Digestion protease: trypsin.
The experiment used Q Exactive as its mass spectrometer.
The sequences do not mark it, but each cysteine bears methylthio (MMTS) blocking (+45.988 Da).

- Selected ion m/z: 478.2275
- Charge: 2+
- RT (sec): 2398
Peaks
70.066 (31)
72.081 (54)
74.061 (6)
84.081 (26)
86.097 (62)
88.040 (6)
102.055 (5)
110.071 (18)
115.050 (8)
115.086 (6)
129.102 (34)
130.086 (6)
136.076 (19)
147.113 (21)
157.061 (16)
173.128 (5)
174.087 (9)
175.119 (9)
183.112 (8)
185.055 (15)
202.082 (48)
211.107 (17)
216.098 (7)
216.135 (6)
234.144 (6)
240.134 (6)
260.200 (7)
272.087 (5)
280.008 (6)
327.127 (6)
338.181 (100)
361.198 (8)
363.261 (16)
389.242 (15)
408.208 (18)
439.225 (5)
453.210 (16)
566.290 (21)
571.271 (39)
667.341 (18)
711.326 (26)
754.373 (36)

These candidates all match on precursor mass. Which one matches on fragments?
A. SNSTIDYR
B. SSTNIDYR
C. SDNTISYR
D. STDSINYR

A, which is SNSTIDYR. Compare the matched b and y ions: 7 for A, 4 for B, 2 for C and 2 for D.

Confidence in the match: confident, 99%
Assigned peaks: imm(T) (74.061) | imm(L/I) (86.097) | imm(D) (88.040) | imm(Y) (136.076) | a2 (174.087) | y1 (175.119) | b2-NH3 (185.055) | b2 (202.082) | b3-NH3 (272.087) | y2 (338.181) | y3 (453.210) | y4 (566.290) | y5 (667.341) | y6 (754.373)